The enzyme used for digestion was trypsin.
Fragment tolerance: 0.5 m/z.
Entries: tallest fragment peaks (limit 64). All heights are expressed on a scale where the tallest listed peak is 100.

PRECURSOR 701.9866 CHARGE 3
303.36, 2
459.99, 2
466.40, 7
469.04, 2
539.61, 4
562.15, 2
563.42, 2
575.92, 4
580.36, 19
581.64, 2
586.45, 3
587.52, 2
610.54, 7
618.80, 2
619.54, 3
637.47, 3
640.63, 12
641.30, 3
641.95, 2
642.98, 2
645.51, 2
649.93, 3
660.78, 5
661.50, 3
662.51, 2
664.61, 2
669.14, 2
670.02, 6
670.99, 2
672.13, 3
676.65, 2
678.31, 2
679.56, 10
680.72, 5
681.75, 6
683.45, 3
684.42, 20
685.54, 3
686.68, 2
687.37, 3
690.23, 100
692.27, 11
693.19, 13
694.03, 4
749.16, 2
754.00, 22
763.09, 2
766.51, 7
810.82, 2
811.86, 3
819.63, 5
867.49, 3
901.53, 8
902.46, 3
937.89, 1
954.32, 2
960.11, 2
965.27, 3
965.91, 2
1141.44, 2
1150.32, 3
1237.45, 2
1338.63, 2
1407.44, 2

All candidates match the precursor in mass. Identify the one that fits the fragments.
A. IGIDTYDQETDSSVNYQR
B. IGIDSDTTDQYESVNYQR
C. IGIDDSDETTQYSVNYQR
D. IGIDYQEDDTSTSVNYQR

IGIDYQEDDTSTSVNYQR, labeled D. Matches among the b and y ions: 6 for A, 6 for B, 6 for C and 14 for D.

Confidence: 0.99
Ion assignments: 303.36 -> y2, 466.40 -> y3, 563.42 -> y4-NH3, 575.92 -> b10++, 580.36 -> y4, 610.54 -> b11-H2O++, 619.54 -> b11++, 670.02 -> b12++, 679.56 -> y5, 680.72 -> y5 M+1, 690.23 -> b6, 754.00 -> b14-H2O++, 766.51 -> y6, 819.63 -> b7, 867.49 -> y7, 901.53 -> b16++, 1237.45 -> b11, 1338.63 -> b12